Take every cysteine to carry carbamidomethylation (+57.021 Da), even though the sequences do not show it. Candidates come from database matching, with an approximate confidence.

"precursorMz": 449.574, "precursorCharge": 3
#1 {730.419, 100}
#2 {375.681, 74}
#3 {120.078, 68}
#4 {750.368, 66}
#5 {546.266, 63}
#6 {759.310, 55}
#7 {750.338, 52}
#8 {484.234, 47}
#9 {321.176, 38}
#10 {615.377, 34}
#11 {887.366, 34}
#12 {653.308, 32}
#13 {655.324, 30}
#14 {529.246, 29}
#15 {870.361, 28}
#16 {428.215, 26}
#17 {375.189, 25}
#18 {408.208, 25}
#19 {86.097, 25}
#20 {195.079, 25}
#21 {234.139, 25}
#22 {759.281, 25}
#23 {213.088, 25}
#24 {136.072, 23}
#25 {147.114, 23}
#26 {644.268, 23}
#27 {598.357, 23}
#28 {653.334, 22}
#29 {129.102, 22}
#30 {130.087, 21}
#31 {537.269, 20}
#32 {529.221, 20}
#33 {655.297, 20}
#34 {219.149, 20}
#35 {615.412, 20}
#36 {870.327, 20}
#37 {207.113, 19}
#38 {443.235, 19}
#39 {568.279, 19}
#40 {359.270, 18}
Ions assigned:
y6: 730.42
b5: 546.27
y5: 615.38
b5-17: 529.25
Imm-L/I: 86.10
y1: 147.11
y5-17: 598.36
y1-18: 129.10
y1-17: 130.09
a2: 219.15
y3: 359.27
Best hit: VFANNADQQLVK
How sure: high, 90%
Other contenders: none found
Mods: none
Elemental formula: C59H95N17O19
Explained intensity: 29%
Source protein: PCI domain-containing protein 2 (PCID2, Q5JVF3)
Neutral mass: 1345.700 Da
Residues whose order the peaks leave open: V1-N5, L10-V11

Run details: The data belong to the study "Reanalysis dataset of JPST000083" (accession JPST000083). Taxonomy: Homo sapiens. Conditions of this sample: strain: 414C2 induced pluripotent stem cell line; material: cells. Protease used: trypsin. MS instrument: TripleTOF 5600.